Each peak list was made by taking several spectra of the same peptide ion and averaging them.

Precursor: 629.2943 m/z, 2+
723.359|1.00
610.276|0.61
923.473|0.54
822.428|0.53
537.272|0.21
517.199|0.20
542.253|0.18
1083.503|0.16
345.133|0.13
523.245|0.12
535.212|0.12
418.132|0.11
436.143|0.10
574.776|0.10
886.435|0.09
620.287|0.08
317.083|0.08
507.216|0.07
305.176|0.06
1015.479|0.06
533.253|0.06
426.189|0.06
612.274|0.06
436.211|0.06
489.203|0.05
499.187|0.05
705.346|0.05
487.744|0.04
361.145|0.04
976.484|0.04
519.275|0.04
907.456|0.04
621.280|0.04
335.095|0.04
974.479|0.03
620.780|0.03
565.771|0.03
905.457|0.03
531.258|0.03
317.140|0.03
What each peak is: y3 +TGK (305.176); y4 +M (436.211); y5 +S (523.245); y6 +S (610.276); y7 +I (723.359); y8 +V (822.428); y9 +T (923.473); y10 +C(cam) (1083.503); y10(2+) (542.253); b3 +SSC(cam) (335.095); b4 +T (436.143); b5 +V (535.212); y7-H2O (705.346); y9-H2O (905.457); y10-H2O(2+) (533.253); b3-H2O (317.083); b4-H2O (418.132); b5-H2O (517.199); a5 (507.216); precursor-H2O(2+) (620.287); precursor-NH3(2+) (620.780); C(cam)TV internal (361.145); precursor-NH3(2+) isotope (621.280)
Match: SSC(cam)TVISSMTGK - 99%
Calculated monoisotopic mass: 1256.5741 Da | Backbone bonds with an ion: 8 of 11

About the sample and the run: The biological source of the sample is Zea mays. Ions fragmented via CID.